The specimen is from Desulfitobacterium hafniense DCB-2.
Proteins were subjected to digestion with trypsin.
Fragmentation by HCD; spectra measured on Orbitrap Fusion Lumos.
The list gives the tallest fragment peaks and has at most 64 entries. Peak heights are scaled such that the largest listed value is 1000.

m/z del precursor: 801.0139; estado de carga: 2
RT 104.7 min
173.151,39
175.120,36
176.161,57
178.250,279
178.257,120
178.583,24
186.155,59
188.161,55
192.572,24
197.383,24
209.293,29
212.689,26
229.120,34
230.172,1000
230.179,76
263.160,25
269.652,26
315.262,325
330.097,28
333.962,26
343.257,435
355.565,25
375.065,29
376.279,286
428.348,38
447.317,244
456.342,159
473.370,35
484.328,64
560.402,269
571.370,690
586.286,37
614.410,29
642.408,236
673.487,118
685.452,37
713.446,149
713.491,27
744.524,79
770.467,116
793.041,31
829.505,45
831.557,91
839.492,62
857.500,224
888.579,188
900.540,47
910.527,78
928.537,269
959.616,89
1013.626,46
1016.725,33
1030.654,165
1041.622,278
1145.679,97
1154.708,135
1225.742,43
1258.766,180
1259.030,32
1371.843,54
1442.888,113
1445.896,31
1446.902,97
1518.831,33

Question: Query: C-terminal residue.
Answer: Lysine, K.

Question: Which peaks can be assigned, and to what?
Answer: y1 at 376.279; y2 at 447.317; y3 at 560.402; y4 at 673.487; y5 at 744.524; y6 at 831.557; y7 at 888.579; y8 at 959.616; y9 at 1030.654; y10 at 1145.679; y11 at 1258.766; b1 at 343.257; b2 at 456.342; b3 at 571.370; b4 at 642.408; b5 at 713.446; b6 at 770.467; b7 at 857.500; b8 at 928.537; b9 at 1041.622; b10 at 1154.708; b11 at 1225.742; y9-NH3 at 1013.626; b7-H2O at 839.492; b8-H2O at 910.527; a1 at 315.262; a2 at 428.348; a4 at 614.410; a5 at 685.452; a7 at 829.505; a8 at 900.540; internal-LD at 229.120; whole tag at 230.172

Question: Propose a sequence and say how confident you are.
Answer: [TMT6plex]-ILDAAGSAILAK[TMT6plex]
Probability correct: 99%

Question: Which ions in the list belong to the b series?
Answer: b1, b2, b3, b4, b5, b6, b7, b8, b9, b10 and b11.

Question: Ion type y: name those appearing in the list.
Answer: y1, y2, y3, y4, y5, y6, y7, y8, y9, y10 and y11.

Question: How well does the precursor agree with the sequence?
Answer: The error is +10.4 ppm relative to the theoretical m/z of 801.0055.

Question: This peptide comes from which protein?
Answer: Vitamin B12 dependent methionine synthase activation region (Dhaf_3878, B8FSA6), residues 122 to 133.